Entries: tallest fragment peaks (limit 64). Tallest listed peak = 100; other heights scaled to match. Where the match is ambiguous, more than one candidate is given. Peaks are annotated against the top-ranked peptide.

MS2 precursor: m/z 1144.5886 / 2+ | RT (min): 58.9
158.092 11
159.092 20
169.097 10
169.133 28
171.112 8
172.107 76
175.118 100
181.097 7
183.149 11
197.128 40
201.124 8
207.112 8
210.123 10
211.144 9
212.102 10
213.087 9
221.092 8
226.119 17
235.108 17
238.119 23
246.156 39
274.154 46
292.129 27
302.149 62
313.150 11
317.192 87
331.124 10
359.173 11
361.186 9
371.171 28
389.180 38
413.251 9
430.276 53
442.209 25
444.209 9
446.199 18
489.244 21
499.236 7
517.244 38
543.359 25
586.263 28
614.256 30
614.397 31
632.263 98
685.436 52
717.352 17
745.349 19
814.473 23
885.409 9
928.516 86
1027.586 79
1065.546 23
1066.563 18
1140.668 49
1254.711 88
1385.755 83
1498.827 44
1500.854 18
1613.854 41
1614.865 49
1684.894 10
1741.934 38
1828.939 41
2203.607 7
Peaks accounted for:
ion	m/z
y1 +R	175.118
y2 +A	246.156
y3 +A	317.192
y4 +L	430.276
y5 +L	543.359
y6 +A	614.397
y7 +A	685.436
y8 +E	814.473
y9 +N	928.516
y10 +V	1027.586
y11 +L	1140.668
y12 +N	1254.711
y13 +M	1385.755
y14 +L	1498.827
y15 +D	1613.854
y16 +A	1684.894
y17 +G	1741.934
y18 +S	1828.939
y21++ +PGF	1065.546
b4	313.150
y1-NH3	158.092
y4-NH3	413.251
b3-H2O	238.119
b5-H2O	442.209
b7-H2O	586.263
b10-H2O	885.409
int(FS-CO)	207.112
int(FS)	235.108
int(GFS)	292.129
int(PGF)	302.149
int(SGAD)	331.124
int(LMN)	359.173
int(PGFS)	389.180
int(PGFSG)	446.199
y15 M+1	1614.865
Candidate: GTPGFSGADLMNLVNEAALLAAR, probability 99%
Modifications: none; Molecular formula: C99H162N28O32S; Bond coverage: 20 of 22; Precursor neutral mass: 2287.163 Da

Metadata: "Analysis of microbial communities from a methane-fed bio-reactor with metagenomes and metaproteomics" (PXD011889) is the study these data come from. Urea lysis with sonication, reduction/alkylation, two-step trypsin digestion, high-pH reverse-phase fractionation pooled into four fractions; nanoLC (EASY-nLC 1000) C18 gradient, NSI, Q Exactive Plus data-dependent MS/MS (top 20). Experimental condition: organism: bioreactor microbial community (Methylocystis, Pseudoxanthomonas, Meiothermus); treatment: methane with selenate as electron acceptor. The proteins had been digested by trypsin. Mass spectrometer: Q Exactive Plus. Fragmentation method: HCD.